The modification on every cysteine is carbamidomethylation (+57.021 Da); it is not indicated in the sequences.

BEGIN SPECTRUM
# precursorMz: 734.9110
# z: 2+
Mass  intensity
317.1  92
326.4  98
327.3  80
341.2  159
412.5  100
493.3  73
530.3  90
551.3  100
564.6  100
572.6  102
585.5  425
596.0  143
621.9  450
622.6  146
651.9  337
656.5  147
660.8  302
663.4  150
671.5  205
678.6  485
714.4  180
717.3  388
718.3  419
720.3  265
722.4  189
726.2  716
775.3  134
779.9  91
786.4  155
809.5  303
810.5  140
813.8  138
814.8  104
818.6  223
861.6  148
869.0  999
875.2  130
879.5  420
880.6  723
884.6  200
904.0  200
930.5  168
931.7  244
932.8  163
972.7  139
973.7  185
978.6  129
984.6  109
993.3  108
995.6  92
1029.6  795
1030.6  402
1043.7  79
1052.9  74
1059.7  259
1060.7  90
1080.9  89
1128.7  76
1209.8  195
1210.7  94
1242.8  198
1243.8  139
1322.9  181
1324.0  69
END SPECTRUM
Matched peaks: y9 1029.6; precursor-H2O++ 726.2; y12++ 678.6; y11++ 621.9; y5 585.5; y9 iso1 1030.6; y7 809.5; b8 884.6; y11 1242.8; b11 1209.8; y6 722.4; b12 1322.9; b3 341.2; y7 iso1 810.5; y8 972.7; y11 iso1 1243.8; a4 412.5; b11 iso1 1210.7; b10 1080.9; y10 1128.7; a10 1052.9; b12 iso1 1324.0
Likeliest peptide: ILNVGYSHPVEIK (confidence 0.99)
Modifications: none | Formula: C68H109N17O19 | Calculated mass: 1467.8086 Da | Mass error: -0.8 ppm | Bonds covered: 11 of 12 | From protein: Large ribosomal subunit protein uL6 (rplF, A6QJ77) | Position in protein: 104-116 | Organism: Staphylococcus aureus | Observed mass: 1467.807 Da | Order not fixed by the main ion series: P9-V10

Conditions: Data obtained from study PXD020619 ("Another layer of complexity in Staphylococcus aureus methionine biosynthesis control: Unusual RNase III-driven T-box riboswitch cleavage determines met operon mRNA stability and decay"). Organism(s): Staphylococcus aureus subsp. aureus str. Newman. Sample conditions: strain: Newman; material: cells; medium: chemically defined medium without methionine; treatment: methionine addition after methionine deprivation; dose: 10 mM methionine. Digestion was done with trypsin. Fragments were measured at unit resolution, so match them within 0.5 m/z.